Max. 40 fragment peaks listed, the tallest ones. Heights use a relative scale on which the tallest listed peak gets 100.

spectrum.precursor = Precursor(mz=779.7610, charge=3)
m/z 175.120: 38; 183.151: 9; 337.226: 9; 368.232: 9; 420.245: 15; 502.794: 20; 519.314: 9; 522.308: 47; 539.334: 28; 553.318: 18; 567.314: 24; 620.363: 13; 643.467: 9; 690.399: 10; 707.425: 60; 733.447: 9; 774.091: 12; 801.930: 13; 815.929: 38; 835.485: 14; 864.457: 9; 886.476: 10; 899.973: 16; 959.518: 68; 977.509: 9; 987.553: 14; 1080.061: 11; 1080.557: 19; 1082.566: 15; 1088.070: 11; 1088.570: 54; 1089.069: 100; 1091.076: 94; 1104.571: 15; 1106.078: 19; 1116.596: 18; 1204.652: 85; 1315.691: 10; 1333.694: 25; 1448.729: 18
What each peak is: y1 (175.120), y5 (539.334), y7 (707.425), y8 (835.485), y12 (1204.652), y13 (1333.694), y14 (1448.729), y18^2+ (959.518), b1 (420.245), b2 (519.314), b3 (620.363), b4 (733.447), b6^2+ (502.794), b7^2+ (567.314), b12^2+ (815.929), b13^2+ (864.457), b14^2+ (899.973), y3-NH3 (368.232), y5-NH3 (522.308), y7-NH3 (690.399), y13-H2O (1315.691), b6-NH3 (987.553), b7-NH3 (1116.596), parent-NH3^3+ (774.091)
Ranked matches:
1. [+304.2071]-DVTLRDEPGSQQPAPGPIR (prob. 99%)
Mods: a TMTpro tag on the N-terminus
Formula: C94[13C]7H166N28[15N]2O33
Calculated mass: 2336.2409 Da
Mass error: +8.7 ppm
Cleavages seen: 12 of 18
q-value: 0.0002
Neutral mass: 2336.261 Da
Order taken from the database: P8-Q11, P15-I18

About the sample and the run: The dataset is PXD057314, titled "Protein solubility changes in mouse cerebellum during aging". Material from Mus musculus was analysed. Experimental condition: run type: fraction series; material: cerebellum; fraction: 42. Proteins were digested with trypsin. Recorded with HCD fragmentation (instrument: Orbitrap Exploris 480).